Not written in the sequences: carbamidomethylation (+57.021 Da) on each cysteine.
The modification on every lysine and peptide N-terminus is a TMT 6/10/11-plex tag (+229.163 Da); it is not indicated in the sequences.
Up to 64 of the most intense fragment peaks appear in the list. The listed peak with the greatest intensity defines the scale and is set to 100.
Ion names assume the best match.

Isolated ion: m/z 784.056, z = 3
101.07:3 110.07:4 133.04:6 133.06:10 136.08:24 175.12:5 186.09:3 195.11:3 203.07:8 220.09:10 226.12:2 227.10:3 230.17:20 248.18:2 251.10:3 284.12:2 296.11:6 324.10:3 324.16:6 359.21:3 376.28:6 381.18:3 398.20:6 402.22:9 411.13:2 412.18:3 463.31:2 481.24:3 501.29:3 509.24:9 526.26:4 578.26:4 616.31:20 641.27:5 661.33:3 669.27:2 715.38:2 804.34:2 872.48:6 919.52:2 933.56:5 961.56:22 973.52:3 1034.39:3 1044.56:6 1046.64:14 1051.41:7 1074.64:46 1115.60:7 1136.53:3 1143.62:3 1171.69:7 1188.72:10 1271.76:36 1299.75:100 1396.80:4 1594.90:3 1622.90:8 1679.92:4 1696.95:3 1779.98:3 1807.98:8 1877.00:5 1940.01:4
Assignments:
- y1+ +N, 133.06
- y2+ +S, 220.09
- y9+, 1051.41
- b1+ +E, 359.21
- b4+ +NMK, 961.56
- b5+ +L, 1074.64
- b6+ +P, 1171.69
- b7+ +Q, 1299.75
- b8+ +P, 1396.80
- b10+ +PE, 1622.90
- b11+ +G, 1679.92
- b12+ +Q, 1807.98
- y2-NH3+, 203.07
- y9-NH3+, 1034.39
- a4+, 933.56
- a5+, 1046.64
- a7+, 1271.76
- a10+, 1594.90
- a12+, 1779.98
- internal GQ, 186.09
- internal PP, 195.11
- internal PQ, 226.12
- internal PE, 227.10
- internal YS, 251.10
- internal PEG, 284.12
- internal CY-CO, 296.11
- internal CY, 324.10
- internal PPE, 324.16
- internal PPEG, 381.18
- internal CYS, 411.13
- internal PEGQ, 412.18
- internal PPEGQ, 509.24
- internal PPEGQC, 669.27
- imm Q, 101.07
- imm C(cam), 133.04
- imm Y, 136.08
- cleaved tag, 230.17
Best match: ENMKLPQPPEGQCYSN (confidence 99%)
Mods: only the fixed ones
Formula: C95[13C]8H162N24[15N]2O32S2
Calculated mass: 2349.1499 Da
Share of listed intensity explained: 75%
Bonds covered: 11 of 15
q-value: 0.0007
Protein's organism: Homo sapiens
Neutral mass: 2349.146 Da

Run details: Organism of origin: Homo sapiens. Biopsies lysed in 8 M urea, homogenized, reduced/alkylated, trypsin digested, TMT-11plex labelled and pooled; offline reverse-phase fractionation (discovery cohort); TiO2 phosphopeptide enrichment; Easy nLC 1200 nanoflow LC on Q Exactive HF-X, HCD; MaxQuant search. Recorded for this sample: material: esophageal biopsy; multiplexed: Barrett's esophagus, paired adjacent normal and non-Barrett's control biopsies. The digest was prepared with trypsin. Spectrometer: Q Exactive HF-X. Charge deconvolution was applied to those fragments whose charge was readable.